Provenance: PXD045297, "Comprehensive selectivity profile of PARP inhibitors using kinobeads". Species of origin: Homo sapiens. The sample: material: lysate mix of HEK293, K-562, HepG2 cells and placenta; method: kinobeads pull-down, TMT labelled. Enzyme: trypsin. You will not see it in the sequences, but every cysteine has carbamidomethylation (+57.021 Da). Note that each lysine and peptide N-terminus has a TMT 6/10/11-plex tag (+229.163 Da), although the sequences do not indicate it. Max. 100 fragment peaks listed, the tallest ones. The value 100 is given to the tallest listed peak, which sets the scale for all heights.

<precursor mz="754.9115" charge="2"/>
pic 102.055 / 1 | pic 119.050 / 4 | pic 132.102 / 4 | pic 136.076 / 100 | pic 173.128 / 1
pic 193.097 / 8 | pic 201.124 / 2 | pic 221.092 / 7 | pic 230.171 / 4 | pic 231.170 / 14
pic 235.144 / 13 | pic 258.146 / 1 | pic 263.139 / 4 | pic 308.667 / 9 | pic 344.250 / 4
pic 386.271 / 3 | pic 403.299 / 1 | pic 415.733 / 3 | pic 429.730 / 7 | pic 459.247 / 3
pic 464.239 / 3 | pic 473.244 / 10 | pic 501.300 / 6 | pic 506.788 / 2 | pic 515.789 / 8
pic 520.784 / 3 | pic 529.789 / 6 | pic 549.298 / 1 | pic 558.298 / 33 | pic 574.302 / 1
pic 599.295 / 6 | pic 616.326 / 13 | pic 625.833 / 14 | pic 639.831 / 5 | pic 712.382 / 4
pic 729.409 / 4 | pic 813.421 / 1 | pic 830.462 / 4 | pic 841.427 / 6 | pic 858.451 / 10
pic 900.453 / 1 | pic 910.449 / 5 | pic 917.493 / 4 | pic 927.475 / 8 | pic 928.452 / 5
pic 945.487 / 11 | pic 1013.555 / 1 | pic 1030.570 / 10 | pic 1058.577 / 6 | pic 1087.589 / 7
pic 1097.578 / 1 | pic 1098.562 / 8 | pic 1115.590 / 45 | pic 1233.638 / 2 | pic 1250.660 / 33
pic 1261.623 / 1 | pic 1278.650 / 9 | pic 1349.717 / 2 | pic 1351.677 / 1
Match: RDDLESLGYVL
Confidence: 0.99
PTMs: only the fixed ones
Theoretical neutral mass: 1507.8085 Da
Backbone bonds with an ion: 10 of 10
Precursor neutral mass: 1507.808 Da
Peptide ends: one end was not made by the enzyme
Ion assignments:
132.102 y1
231.170 y2
386.271 b1
501.300 b2
616.326 b3
729.409 b4
858.451 b5
429.730 b5(2+)
945.487 b6
473.244 b6(2+)
1058.577 b7
529.789 b7(2+)
1115.590 b8
558.298 b8(2+)
1278.650 b9
639.831 b9(2+)
599.295 b3-17
712.382 b4-17
841.427 b5-17
927.475 b6-18
928.452 b6-17
464.239 b6-18(2+)
520.784 b7-18(2+)
1097.578 b8-18
1098.562 b8-17
549.298 b8-18(2+)
1261.623 b9-17
830.462 a5
917.493 a6
1030.570 a7
1087.589 a8
1250.660 a9
173.128 int. SL-28
193.097 int. GY-28
201.124 int. SL
221.092 int. GY
235.144 int. YV-28
258.146 int. SLG
263.139 int. YV
102.055 immonium E
136.076 immonium Y
230.171 cleaved tag